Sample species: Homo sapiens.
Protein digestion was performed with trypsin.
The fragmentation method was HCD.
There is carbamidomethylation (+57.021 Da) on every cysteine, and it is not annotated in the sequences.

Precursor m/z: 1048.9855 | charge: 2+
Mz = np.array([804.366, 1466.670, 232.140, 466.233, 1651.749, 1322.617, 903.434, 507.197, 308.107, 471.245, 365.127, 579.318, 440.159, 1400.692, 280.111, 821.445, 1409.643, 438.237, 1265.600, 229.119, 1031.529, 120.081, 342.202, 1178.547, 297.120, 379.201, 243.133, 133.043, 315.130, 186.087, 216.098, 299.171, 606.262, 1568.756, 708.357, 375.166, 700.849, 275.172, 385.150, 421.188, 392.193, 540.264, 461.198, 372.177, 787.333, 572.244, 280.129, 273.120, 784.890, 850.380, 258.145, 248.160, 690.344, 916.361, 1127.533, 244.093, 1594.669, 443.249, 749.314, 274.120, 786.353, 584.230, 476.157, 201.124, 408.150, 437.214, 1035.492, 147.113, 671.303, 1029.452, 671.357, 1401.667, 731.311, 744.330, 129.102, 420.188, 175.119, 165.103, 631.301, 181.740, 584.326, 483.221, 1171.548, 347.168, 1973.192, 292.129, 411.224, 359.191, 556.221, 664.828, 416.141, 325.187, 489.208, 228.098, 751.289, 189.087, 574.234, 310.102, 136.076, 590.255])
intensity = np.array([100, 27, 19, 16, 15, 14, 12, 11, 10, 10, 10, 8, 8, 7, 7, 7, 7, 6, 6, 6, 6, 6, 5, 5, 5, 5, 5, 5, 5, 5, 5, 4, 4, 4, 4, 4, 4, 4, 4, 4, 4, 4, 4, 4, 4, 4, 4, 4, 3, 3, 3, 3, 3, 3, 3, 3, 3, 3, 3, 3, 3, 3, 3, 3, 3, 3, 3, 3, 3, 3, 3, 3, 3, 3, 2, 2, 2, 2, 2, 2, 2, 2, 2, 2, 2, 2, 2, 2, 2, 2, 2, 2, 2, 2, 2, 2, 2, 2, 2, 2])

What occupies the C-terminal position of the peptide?
That is arginine (R).

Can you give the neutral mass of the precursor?
It is 2095.956 Da, since (m/z − 1.00728) × 2 gives that value.

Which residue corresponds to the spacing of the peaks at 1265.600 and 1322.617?
The observed gap, 57.017, agrees with the residue mass of glycine (G), 57.021.

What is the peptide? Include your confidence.
ASSSLGQGSGSQFVPTVCN(deam)GR
Probability correct: 0.99

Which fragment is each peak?
immonium F at 120.081; immonium C(cam) at 133.043; y1 at 175.119; internal GQ at 186.087; internal SL at 201.124; internal SQ at 216.098; b3-H2O at 228.098; y2 at 232.140; internal SLG at 258.145; internal QGS at 273.120; internal LGQ at 299.171; b4-H2O at 315.130; y3 at 347.168; internal GSQF at 420.188; y4 at 507.197; y5 at 606.262; b7 at 631.301; b8-NH3 at 671.303; y7-H2O at 786.353; y7-NH3 at 787.333; y7 at 804.366; y8 at 903.434; b12-H2O at 1029.452; y10 at 1178.547; y11 at 1265.600; y12 at 1322.617; y13 at 1409.643; y14 at 1466.670; y16 at 1651.749

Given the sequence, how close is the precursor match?
The expected m/z is 1048.9869, making the error -1.4 ppm.